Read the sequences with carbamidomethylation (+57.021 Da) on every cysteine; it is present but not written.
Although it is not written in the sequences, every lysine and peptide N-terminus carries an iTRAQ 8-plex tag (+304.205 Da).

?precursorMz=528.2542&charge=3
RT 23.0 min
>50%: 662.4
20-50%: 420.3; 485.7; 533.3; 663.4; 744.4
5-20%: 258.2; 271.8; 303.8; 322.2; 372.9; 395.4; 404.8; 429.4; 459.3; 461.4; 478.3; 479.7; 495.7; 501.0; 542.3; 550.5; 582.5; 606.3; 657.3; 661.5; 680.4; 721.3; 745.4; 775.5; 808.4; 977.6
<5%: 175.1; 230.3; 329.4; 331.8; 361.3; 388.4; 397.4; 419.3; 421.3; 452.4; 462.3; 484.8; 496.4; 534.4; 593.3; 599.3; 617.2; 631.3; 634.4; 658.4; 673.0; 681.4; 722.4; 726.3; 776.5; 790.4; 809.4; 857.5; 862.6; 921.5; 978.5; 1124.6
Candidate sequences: {"DLELSDM[Oxidation]HM[Oxidation]R": "99%"}
Modifications: oxidation on M7 and oxidation on M9 | Formula: C57[13C]7H107N18[15N]O23S2 | Calculated monoisotopic mass: 1581.7434 Da | Mass error: -1.6 ppm | Backbone bonds with an ion: 9 of 9 | Source protein: Polyhomeotic-like 2 (Drosophila) (Phc2, A6ISF6) | Protein positions: 760-769 | Neutral mass: 1581.741 Da
Marked peaks: y1 175.1, y3++ 230.3, y4++ 303.8, y2 322.2, y5++ 361.3, y6++ 404.8, b1 420.3, b1 isotope 421.3, y3 459.3, y7++ 461.4, b2 533.3, b2 isotope 534.4, y9++ 582.5, y4 606.3, b8++ 631.3, a3 634.4, b3 662.4, b3 isotope 663.4, y5 721.3, y5 isotope 722.4, b4 775.5, b4 isotope 776.5, y6-H2O 790.4, y6 808.4, y6 isotope 809.4, b5 862.6, y7 921.5, b6 977.6, b6 isotope 978.5, b7 1124.6

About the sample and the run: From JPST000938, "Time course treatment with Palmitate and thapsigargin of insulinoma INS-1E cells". The specimen is from Rattus rattus. The sample: material: INS-1E insulinoma cells; strain: INS-1E. For digestion, trypsin was used. Spectra were acquired by CID fragmentation; the instrument was LTQ Orbitrap Velos. Fragment m/z values are accurate only to about 0.5.